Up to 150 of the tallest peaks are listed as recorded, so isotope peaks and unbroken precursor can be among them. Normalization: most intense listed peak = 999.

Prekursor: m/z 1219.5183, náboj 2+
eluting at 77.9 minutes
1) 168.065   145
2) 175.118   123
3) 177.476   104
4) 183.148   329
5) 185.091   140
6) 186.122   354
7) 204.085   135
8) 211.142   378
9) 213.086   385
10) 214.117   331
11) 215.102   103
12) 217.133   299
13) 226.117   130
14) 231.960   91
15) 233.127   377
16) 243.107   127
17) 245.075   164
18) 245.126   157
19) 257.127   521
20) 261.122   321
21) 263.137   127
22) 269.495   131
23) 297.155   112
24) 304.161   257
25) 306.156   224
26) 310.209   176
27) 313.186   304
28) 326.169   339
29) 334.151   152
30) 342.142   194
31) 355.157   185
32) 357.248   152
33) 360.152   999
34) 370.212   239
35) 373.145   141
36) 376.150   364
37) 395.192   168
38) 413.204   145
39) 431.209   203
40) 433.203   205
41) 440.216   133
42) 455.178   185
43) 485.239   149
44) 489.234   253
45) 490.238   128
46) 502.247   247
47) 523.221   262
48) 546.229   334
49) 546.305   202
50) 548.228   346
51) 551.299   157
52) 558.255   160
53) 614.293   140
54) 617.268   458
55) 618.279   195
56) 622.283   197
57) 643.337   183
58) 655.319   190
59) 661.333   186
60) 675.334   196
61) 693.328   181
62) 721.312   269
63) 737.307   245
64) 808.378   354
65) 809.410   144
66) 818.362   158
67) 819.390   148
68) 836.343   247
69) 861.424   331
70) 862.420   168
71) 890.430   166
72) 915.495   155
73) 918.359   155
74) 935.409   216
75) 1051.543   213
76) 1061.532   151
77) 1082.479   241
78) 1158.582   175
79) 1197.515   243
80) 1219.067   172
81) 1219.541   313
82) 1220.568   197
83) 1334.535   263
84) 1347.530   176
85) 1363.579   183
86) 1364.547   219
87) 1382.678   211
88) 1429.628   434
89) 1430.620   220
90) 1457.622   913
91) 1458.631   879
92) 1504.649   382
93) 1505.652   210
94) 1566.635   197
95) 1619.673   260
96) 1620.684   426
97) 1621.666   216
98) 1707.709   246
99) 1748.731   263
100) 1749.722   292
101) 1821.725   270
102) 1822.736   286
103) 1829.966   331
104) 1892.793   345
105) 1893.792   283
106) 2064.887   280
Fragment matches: 721.312 y6+, 836.343 y7+ +D, 935.409 y8+ +V, 1082.479 y9+ +F, 1197.515 y10+ +D, 1457.622 y12+ +PY, 1620.684 y13+ +Y, 1707.709 y14+ +S, 1892.793 y16+ +AN, 213.086 b2+ +DP, 360.152 b3+ +F, 546.229 b4+ +W, 617.268 b5+ +A, 342.142 b3-H2O+, 185.091 a2+, 376.150 internal PYD, 431.209 internal PFW, 502.247 internal PFWA, 622.283 internal PYDFV, 737.307 internal PYDFVD, 1458.631 y12+ isotope, 1893.792 y16+ isotope
Possible peptides:
#1 DPFWANSYPYDFVDC(cam)S(fo)AIDK [very likely, 85%]
Elemental formula: C112H148N24O36S; Theoretical neutral mass: 2437.0209 Da; Mass error: +0.5 ppm; Intensity explained: 31%; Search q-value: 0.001; Organism: Homo sapiens

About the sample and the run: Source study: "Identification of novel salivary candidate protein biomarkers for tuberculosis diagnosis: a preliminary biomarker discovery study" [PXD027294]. Species sampled: Homo sapiens. Sample details: material: saliva. Peptides were produced with trypsin as the protease. The measurements used Q Exactive as the mass spectrometer and HCD for fragmentation.